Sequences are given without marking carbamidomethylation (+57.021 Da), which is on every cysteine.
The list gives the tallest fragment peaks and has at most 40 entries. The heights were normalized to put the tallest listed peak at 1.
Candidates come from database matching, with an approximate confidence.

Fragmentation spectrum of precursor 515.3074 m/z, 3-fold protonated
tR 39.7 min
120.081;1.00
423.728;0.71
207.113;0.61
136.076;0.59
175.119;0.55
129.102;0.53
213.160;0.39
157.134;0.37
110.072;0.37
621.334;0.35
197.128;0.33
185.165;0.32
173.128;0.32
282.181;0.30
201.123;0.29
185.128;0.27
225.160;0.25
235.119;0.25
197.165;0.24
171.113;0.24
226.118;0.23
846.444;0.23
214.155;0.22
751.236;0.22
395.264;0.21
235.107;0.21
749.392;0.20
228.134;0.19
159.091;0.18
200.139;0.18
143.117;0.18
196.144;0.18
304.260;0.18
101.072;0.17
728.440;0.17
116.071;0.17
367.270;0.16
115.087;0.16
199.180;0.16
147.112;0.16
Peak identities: 175.119: y1 +R; 728.440: y6; 101.072: a1; 214.155: a2; 110.072: H immonium
Interpretation: QLPHQIVNLNLVR, 0.60
Precursor neutral mass: 1542.900 Da
Another precursor seems to contribute: LAPQDFLAR (2+), giving 185.128: b2; 282.181: b3; 621.334: y5; 749.392: y6; 846.444: y7

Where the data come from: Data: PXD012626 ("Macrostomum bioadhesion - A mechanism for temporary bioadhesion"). Biological source: Macrostomum lignano. Recorded for this sample: strain: DV1. Protease for the digest: trypsin. Measured on Q Exactive (HCD).